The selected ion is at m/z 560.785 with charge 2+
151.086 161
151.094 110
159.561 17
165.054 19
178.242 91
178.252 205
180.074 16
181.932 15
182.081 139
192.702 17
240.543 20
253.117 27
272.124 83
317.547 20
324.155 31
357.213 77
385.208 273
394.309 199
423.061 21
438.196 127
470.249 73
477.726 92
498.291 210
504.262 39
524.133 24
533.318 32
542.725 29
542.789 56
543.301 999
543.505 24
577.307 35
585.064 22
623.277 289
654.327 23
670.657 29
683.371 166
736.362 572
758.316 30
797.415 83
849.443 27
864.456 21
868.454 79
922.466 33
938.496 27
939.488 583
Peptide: AEAILGQNAAY (almost certain)
Cleavages seen: 7 of 10; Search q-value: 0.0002; Taxon: Homo sapiens; Measured neutral mass: 1119.555 Da; Stretches of unproven order: A1-A3, G6-Q7
Fragment matches:
* 182.081 = y1
* 253.117 = y2
* 272.124 = b3
* 324.155 = y3
* 357.213 = a4
* 385.208 = b4
* 438.196 = y4
* 498.291 = b5
* 623.277 = y6
* 683.371 = b7
* 736.362 = y7
* 797.415 = b8
* 849.443 = y8
* 868.454 = b9
* 922.466 = b10-NH3
* 939.488 = b10

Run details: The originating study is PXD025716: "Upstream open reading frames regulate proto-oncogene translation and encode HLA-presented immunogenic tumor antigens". Origin (species): Homo sapiens. Sample details: material: CD34-enriched hematopoietic progenitor cells from mobilized blood; clinical group: benign (no hematological malignancy); extract: HLA class I peptides (W6/32 immunoaffinity); method: nano-LC-MS/MS, Orbitrap Fusion Lumos, CID, positive. No protease was added before measurement. Frag. method: CID.